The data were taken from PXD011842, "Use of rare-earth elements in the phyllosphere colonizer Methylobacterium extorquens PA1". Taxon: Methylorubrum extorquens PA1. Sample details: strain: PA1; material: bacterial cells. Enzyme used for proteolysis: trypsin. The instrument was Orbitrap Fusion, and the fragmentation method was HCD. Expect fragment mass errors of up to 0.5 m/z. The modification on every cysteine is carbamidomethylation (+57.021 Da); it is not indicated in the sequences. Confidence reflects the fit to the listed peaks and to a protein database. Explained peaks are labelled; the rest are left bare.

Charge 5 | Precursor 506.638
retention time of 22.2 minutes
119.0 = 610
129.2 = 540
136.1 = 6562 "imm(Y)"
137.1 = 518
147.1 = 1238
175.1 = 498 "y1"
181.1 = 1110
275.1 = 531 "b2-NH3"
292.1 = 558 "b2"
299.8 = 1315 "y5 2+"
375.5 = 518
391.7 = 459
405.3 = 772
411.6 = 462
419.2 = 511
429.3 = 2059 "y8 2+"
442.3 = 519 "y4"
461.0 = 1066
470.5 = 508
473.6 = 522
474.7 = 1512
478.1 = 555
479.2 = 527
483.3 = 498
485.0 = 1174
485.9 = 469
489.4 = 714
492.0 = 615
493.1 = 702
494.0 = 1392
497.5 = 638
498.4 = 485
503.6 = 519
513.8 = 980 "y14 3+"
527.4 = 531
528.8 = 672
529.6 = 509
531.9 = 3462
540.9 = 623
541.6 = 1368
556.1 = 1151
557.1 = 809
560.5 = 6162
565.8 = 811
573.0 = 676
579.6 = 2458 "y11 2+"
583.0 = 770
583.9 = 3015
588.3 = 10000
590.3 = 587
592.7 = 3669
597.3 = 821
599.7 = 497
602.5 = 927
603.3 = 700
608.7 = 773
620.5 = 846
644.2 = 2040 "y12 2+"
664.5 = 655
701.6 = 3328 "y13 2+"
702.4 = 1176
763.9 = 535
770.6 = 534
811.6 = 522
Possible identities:
  YQDGRGQWHDETAQGSDRPVAR - 0.99
Modifications: none | Molecular formula: C105H157N37O37 | Intensity explained: 25% | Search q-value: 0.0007 | Protein match: DUF2188 domain-containing protein (KEC54_01345, A0A1P8QLF0) | Precursor neutral mass: 2528.154 Da | Order not fixed by the main ion series: Y1-Q2, D3-W8, T12-Q14, G15-D17, P19-A21